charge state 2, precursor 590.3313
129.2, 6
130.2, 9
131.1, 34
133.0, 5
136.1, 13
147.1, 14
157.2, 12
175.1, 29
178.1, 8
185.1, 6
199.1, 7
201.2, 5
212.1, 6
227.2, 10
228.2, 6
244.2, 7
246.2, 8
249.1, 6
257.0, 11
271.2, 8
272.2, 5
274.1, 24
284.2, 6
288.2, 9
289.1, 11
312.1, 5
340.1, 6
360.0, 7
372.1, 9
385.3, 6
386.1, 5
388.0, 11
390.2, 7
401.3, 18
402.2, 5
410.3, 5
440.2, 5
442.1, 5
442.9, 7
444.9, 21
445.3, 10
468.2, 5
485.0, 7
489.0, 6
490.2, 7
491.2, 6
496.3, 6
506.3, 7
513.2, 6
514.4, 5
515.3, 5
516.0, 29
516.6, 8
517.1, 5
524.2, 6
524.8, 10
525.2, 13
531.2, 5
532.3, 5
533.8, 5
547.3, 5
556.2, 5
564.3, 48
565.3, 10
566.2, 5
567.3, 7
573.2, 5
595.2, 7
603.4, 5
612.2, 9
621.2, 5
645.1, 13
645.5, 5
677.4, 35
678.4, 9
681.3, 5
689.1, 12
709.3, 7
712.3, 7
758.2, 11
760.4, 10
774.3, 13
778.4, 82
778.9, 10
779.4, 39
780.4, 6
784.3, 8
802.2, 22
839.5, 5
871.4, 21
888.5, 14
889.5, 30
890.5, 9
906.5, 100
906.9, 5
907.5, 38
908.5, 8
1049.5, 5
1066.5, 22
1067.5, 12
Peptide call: LC[Carbamidomethyl]QTLYLLR (very high)
Chemical formula: C53H90N14O14S
Calculated monoisotopic mass: 1178.6482 Da
Intensity explained: 42%
Cleavages seen: 8 of 8
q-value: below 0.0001
Protein match: Orc1-like AAA ATPase domain-containing protein (Tery_0152, Q11A27)
Position in protein: 485-493
Neutral mass: 1178.648 Da
Peaks accounted for: 136.1 is imm Y; 157.2 is y1-H2O; 175.1 is y1; 246.2 is a2; 271.2 is y2-NH3; 274.1 is b2; 288.2 is y2; 385.3 is b3-NH3; 401.3 is y3; 533.8 is y8++; 547.3 is y4-NH3; 564.3 is y4; 565.3 is y4 M+1; 677.4 is y5; 678.4 is y5 M+1; 778.4 is y6; 888.5 is y7-H2O; 889.5 is y7-NH3; 890.5 is y7-NH3 M+1; 906.5 is y7; 1049.5 is y8-NH3; 1066.5 is y8; 1067.5 is y8 M+1

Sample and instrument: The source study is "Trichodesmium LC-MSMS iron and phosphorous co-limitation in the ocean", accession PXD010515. This one is from Trichodesmium erythraeum IMS101. For digestion, trypsin was used. Spectrometer: Orbitrap Fusion. Low-resolution MS/MS; allow 0.5 m/z on fragment masses.